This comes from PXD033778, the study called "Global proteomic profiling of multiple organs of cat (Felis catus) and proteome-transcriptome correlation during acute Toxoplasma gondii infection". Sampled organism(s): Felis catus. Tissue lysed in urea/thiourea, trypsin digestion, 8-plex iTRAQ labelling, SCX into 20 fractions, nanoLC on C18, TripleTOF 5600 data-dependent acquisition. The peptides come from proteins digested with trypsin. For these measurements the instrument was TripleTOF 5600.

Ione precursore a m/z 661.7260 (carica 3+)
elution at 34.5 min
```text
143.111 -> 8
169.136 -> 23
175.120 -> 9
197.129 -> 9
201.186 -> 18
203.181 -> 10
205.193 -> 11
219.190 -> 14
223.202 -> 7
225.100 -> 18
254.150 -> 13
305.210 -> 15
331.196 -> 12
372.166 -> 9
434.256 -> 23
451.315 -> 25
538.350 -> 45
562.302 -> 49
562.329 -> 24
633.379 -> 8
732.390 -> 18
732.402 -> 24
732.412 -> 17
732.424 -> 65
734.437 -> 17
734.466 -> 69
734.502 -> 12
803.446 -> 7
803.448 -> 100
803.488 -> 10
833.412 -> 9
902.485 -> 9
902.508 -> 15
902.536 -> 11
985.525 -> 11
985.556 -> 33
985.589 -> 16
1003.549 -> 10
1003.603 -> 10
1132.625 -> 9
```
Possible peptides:
  [iTRAQ8plex]-EQVAAVTFVPVSK[iTRAQ8plex] | 0.99
Molecular formula: C77[13C]14H151N21[15N]2O25
Calculated mass: 1982.1662 Da
Precursor error: -5.0 ppm
Share of listed intensity explained: 48%
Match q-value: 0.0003
Order not shown by the fragments: Q2-A4, T7-V9, P10-V11
Peak identities: [(451.315, "y1"), (538.350, "y2"), (734.466, "y4"), (434.256, "b1"), (732.424, "b4"), (803.448, "b5"), (902.536, "b6"), (985.556, "b7-H2O"), (1132.625, "b8-H2O"), (633.379, "a3"), (197.129, "internal VP")]